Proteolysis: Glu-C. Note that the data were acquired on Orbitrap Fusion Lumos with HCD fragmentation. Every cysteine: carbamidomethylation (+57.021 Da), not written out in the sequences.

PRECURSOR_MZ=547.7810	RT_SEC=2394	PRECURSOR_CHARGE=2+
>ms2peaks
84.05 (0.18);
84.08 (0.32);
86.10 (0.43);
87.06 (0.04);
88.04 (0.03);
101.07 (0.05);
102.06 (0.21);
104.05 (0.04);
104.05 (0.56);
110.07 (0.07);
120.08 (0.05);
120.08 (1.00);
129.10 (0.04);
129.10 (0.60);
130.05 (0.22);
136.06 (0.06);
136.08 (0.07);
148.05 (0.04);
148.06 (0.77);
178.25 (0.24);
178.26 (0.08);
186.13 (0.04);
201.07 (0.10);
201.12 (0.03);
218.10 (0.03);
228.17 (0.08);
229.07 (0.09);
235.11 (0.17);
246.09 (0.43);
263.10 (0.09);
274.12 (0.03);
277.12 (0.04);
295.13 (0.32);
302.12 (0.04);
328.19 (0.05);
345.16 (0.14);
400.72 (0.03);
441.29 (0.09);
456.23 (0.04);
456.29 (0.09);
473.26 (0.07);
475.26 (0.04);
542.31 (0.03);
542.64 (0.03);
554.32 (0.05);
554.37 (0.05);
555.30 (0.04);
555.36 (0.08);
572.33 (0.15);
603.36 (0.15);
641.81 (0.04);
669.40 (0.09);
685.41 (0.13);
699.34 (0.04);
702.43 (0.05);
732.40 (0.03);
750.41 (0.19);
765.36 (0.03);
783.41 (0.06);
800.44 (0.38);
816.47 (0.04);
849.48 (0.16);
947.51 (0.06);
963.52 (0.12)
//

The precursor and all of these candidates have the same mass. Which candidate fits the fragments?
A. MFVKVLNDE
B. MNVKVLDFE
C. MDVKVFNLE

The answer is B.

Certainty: 0.99
Annotated peaks:
84.05 → imm(E-H2O)
84.08 → imm(K-NH3)
86.10 → imm(L/I)
87.06 → imm(N)
88.04 → imm(D)
102.06 → imm(E)
104.05 → imm(M)
120.08 → imm(F)
130.05 → y(1)-H2O
148.06 → y(1)
218.10 → a(2)
228.17 → internal VK
229.07 → b(2)-NH3
235.11 → internal DF-CO
246.09 → b(2)
263.10 → internal DF
277.12 → y(2)-H2O
295.13 → y(2)
328.19 → internal VLD
345.16 → b(3)
400.72 → b(7)++
441.29 → internal NVKV
456.23 → b(4)-NH3
456.29 → internal KVLD
473.26 → b(4)
475.26 → internal VLDF
554.32 → b(5)-H2O
555.30 → b(5)-NH3
572.33 → b(5)
685.41 → b(6)
732.40 → y(6)-H2O
750.41 → y(6)
783.41 → b(7)-NH3
800.44 → b(7)
849.48 → y(7)
947.51 → b(8)
963.52 → y(8)